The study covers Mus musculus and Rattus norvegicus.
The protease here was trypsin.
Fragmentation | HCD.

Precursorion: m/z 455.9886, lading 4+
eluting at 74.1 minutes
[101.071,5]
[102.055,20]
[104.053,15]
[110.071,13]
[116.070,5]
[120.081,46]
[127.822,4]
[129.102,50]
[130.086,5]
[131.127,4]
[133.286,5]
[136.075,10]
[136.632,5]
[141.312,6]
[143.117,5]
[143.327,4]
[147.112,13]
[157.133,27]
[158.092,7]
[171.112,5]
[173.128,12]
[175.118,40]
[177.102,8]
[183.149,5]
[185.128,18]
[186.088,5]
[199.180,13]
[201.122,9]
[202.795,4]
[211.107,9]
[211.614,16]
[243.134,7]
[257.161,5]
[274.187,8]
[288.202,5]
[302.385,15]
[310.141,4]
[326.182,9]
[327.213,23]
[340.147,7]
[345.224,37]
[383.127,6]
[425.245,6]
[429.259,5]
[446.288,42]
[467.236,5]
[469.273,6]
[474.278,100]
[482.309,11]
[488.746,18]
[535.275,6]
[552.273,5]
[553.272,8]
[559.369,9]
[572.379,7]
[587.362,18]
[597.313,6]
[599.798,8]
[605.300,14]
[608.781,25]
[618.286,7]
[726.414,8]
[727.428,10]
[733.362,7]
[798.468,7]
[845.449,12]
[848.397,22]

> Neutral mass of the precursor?
1819.925 Da, calculated as (m/z − 1.00728) × 4.

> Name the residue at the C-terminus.
Arginine (R)

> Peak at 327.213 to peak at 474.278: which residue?
A residue mass of 147.068, that of phenylalanine (F), matches the observed gap of 147.065.

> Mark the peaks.
175.12 y1; 274.19 y2; 345.22 y3; 605.30 y5; 733.36 y6; 848.40 y7; 488.75 y8++; 553.27 y9++; 327.21 b3; 474.28 b4; 587.36 b5; 845.45 b7; 158.09 y1-NH3; 257.16 y2-NH3; 608.78 y10-H2O++; 446.29 a4; 559.37 a5; 143.12 LG-CO internal; 171.11 LG internal; 243.13 LE internal; 101.07 imm Q; 102.06 imm E; 104.05 imm M; 120.08 imm F

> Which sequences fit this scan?
RLGFLEEKDQMEAVR
Probability: 99%

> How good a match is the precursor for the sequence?
Taking 455.9885 as the calculated m/z, the error equals +0.1 ppm.